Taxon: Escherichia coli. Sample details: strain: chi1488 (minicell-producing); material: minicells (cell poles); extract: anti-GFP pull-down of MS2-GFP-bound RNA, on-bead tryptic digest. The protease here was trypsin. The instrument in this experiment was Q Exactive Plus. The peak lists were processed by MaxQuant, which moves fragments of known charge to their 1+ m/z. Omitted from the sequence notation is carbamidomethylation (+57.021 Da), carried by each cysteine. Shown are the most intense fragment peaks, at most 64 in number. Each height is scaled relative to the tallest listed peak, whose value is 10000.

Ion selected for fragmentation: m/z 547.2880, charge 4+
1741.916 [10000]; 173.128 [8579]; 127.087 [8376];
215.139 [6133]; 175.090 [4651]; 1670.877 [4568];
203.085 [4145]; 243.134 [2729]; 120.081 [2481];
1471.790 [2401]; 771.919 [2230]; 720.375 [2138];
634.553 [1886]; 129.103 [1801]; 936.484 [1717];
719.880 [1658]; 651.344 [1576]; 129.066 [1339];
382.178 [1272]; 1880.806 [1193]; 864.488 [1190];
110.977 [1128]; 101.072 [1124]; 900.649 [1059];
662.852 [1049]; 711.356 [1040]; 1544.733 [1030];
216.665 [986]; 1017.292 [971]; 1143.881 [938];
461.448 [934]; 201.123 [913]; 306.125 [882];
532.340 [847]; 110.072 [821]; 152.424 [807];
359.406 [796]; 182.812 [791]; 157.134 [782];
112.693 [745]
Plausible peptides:
- AMIEAGAAAVHFEDQLASVKK (90%)
PTMs: none; Elemental formula: C96H156N26O30S; Calculated mass: 2185.1201 Da; Precursor error: +1.3 ppm; Matched intensity: 41%; Source protein: Isocitrate lyase (aceA, P0A9G6); Location: 174-194; Organism: Escherichia coli; Stretches of unproven order: A1-M2, I3-E4, G6-A7, A9-V10, H11-L16, A17-K21
Ions assigned: 532.340 [y5]; 651.344 [y11(2+)]; 1471.790 [y13]; 771.919 [y14(2+)]; 1670.877 [y16]; 1741.916 [y17]; 203.085 [b2]; 129.103 [y1-H2O]; 175.090 [a2]; 101.072 [Q immonium]; 110.072 [H immonium]; 120.081 [F immonium]